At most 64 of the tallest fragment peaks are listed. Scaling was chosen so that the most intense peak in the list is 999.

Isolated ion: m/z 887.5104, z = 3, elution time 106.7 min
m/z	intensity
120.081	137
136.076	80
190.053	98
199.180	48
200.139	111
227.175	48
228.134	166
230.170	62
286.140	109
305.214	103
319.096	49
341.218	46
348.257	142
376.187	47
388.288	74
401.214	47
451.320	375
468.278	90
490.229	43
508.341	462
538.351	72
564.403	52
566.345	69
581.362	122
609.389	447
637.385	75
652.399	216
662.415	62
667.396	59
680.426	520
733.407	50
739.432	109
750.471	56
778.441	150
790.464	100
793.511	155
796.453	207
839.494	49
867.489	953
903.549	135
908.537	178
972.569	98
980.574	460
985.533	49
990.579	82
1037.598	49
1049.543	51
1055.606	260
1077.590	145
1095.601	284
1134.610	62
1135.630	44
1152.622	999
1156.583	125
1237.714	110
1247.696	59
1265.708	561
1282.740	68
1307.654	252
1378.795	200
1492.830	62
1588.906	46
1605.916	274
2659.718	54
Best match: (tmtpro)-YLASGAIDGIINIFDIATGK(tmtpro) (high)
PTMs: a TMTpro tag on the N-terminus and a TMTpro tag on K20; Formula: C110[13C]14H200N24[15N]4O35; Mass error: +0.4 ppm; Share of listed intensity explained: 82%; Protein: Superkiller complex protein 8 (Skic8, Q4V7A0); Position in protein: 162-181; Species: Rattus norvegicus; Precursor neutral mass: 2659.509 Da; Order not shown by the fragments: none
Peaks accounted for: [(451.320, "y1+"), (508.341, "y2+"), (609.389, "y3+"), (680.426, "y4+"), (793.511, "y5+"), (908.537, "y6+"), (1055.606, "y7+"), (1282.740, "y9+"), (468.278, "b1+"), (581.362, "b2+"), (652.399, "b3+"), (739.432, "b4+"), (796.453, "b5+"), (867.489, "b6+"), (980.574, "b7+"), (1095.601, "b8+"), (1152.622, "b9+"), (1265.708, "b10+"), (1378.795, "b11+"), (1492.830, "b12+"), (1605.916, "b13+"), (662.415, "y4-H2O+"), (1037.598, "y7-H2O+"), (778.441, "b5-H2O+"), (1077.590, "b8-H2O+"), (1134.610, "b9-H2O+"), (1247.696, "b10-H2O+"), (839.494, "a6+"), (1237.714, "a10+"), (199.180, "internal II-CO"), (200.139, "internal IN-CO"), (227.175, "internal II"), (228.134, "internal IN"), (286.140, "internal IDG"), (341.218, "internal IIN"), (376.187, "internal IFD"), (490.229, "internal NIFD"), (120.081, "Imm-F"), (136.076, "Imm-Y"), (305.214, "tag ion")]

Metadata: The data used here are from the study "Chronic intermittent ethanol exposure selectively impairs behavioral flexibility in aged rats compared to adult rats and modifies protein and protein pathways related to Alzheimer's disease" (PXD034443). The sample is from Rattus norvegicus. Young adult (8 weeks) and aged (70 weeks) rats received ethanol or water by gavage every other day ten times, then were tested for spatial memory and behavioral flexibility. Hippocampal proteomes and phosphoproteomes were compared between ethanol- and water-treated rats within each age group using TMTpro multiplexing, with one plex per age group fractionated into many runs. Sample conditions: material: hippocampus; time: aged (70 weeks old at start); tmt mix: ethanol gavage and water gavage rats; fraction: 20. Enzyme used for proteolysis: trypsin. Data were collected on Q Exactive HF.